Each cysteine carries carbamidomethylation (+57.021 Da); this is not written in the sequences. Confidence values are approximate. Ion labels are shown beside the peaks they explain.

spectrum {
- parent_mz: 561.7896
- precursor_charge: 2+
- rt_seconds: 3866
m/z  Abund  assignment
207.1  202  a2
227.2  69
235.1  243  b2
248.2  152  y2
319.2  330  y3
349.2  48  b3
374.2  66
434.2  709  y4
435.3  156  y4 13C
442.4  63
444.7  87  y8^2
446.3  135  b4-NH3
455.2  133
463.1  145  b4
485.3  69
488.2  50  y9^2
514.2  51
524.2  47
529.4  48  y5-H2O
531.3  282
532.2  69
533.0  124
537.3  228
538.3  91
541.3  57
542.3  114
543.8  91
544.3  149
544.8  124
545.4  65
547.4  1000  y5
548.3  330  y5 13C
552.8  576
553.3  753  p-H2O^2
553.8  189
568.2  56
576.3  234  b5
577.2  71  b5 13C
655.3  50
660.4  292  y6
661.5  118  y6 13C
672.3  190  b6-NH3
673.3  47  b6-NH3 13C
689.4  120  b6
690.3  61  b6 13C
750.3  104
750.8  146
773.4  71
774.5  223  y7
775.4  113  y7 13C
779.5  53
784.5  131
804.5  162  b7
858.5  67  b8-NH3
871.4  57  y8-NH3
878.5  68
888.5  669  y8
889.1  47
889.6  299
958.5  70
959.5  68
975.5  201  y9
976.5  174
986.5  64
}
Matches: {"FSNNLLDATK": "secure, 99%"}
Mods: none
Error: -6.3 ppm
Intensity explained: 63%
Source protein: oligopeptidase A (AB1Y20_021400, A0AB34JI59)
Protein positions: 213-222
Taxon: Prymnesium parvum
Observed mass: 1121.565 Da

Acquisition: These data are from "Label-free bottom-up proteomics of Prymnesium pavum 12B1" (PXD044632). The analysed material came from Prymnesium parvum. Experimental condition: strain: 12B1; material: lyophilized cell pellet; extract: tryptic peptides (urea/SDS lysate). Protein digestion was performed with trypsin. Mass spectrometer Orbitrap Fusion, fragmentation CID. Low-resolution MS/MS; allow 0.5 m/z on fragment masses.